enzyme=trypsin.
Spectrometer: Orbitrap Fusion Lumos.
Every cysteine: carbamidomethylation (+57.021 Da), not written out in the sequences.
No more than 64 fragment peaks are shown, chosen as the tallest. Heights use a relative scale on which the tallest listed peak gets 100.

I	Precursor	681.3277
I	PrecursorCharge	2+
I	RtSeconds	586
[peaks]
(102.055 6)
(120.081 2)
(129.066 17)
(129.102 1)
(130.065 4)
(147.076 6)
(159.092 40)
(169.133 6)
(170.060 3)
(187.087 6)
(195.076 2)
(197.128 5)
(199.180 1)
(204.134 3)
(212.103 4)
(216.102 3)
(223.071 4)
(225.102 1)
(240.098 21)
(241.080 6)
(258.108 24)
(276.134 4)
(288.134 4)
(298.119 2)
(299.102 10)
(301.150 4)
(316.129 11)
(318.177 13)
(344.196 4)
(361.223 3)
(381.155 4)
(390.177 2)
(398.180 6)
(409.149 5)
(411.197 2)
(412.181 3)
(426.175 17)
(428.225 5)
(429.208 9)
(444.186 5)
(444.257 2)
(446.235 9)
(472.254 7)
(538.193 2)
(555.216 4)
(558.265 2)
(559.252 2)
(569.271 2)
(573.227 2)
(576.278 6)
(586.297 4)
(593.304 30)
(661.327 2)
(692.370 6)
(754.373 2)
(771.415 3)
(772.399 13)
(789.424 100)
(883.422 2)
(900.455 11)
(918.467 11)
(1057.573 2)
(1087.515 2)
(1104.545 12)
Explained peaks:
102.06	a1
120.08	imm(F)
129.10	y1-H2O
159.09	imm(W)
169.13	internal-PV-CO
197.13	internal-PV
204.13	y2
240.10	b2-H2O
241.08	b2-NH3
258.11	b2
276.13	internal-FQ
288.13	internal-WE-CO
298.12	internal-WE-H2O
301.15	y3-NH3
316.13	internal-WE
318.18	y3
344.20	internal-PVF
390.18	internal-FQN
426.18	b3-H2O
428.23	y4-H2O
429.21	y4-NH3
444.19	b3
446.24	y4
472.25	internal-PVFQ
555.22	b4-H2O
573.23	b4
576.28	y5-NH3
586.30	internal-PVFQN
593.30	y5
692.37	y6
772.40	y7-NH3
789.42	y7
900.46	y8-H2O
918.47	y8
1087.52	y9-NH3
1104.55	y9
Sequences that fit:
1. EQWEPVFQNGK | firm, 99%
Error: -0.2 ppm; Order not shown by the fragments: E1-Q2, G10-K11